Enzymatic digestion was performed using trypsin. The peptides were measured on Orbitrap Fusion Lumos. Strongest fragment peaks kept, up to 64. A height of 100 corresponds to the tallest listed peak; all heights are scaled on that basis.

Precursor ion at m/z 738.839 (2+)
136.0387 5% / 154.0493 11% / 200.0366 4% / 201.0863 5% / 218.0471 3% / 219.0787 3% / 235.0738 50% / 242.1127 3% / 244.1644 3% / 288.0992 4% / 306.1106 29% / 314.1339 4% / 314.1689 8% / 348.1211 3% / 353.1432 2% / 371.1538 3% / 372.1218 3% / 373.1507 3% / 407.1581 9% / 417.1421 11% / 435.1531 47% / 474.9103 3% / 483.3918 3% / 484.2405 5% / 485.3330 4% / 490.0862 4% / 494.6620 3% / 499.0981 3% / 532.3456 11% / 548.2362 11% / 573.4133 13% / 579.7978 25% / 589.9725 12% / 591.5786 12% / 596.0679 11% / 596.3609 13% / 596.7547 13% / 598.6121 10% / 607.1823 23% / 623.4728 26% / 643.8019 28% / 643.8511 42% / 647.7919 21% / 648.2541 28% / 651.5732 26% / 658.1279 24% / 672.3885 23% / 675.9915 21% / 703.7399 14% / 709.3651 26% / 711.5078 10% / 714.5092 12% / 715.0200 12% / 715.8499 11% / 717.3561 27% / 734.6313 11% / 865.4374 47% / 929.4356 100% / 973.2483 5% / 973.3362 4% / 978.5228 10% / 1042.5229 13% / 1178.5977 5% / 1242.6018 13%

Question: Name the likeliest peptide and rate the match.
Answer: SM(+15.99)AELPDTPQM(+15.99)PK [confident, 99%]

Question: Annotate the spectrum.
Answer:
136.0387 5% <none> / 154.0493 11% <none> / 200.0366 4% <none> / 201.0863 5% <none> / 218.0471 3% <none> / 219.0787 3% <none> / 235.0738 50% <b2> / 242.1127 3% <b3-CH4SO> / 244.1644 3% <y2> / 288.0992 4% <b3-H2O> / 306.1106 29% <b3> / 314.1339 4% <internal PDT> / 314.1689 8% <internal AEL> / 348.1211 3% <internal M(+15.99)AE> / 353.1432 2% <none> / 371.1538 3% <b4-CH4SO> / 372.1218 3% <none> / 373.1507 3% <internal PQM(+15.99)> / 407.1581 9% <a4> / 417.1421 11% <b4-H2O> / 435.1531 47% <b4> / 474.9103 3% <none> / 483.3918 3% <none> / 484.2405 5% <b5-CH4SO> / 485.3330 4% <none> / 490.0862 4% <none> / 494.6620 3% <none> / 499.0981 3% <none> / 532.3456 11% <none> / 548.2362 11% <b5> / 573.4133 13% <none> / 579.7978 25% <none> / 589.9725 12% <none> / 591.5786 12% <none> / 596.0679 11% <none> / 596.3609 13% <none> / 596.7547 13% <none> / 598.6121 10% <none> / 607.1823 23% <none> / 623.4728 26% <none> / 643.8019 28% <none> / 643.8511 42% <none> / 647.7919 21% <none> / 648.2541 28% <none> / 651.5732 26% <none> / 658.1279 24% <none> / 672.3885 23% <none> / 675.9915 21% <none> / 703.7399 14% <none> / 709.3651 26% <none> / 711.5078 10% <none> / 714.5092 12% <none> / 715.0200 12% <none> / 715.8499 11% <none> / 717.3561 27% <y6> / 734.6313 11% <none> / 865.4374 47% <y8-CH4SO> / 929.4356 100% <y8> / 973.2483 5% <none> / 973.3362 4% <none> / 978.5228 10% <y9-CH4SO> / 1042.5229 13% <y9> / 1178.5977 5% <y11-CH4SO> / 1242.6018 13% <y11>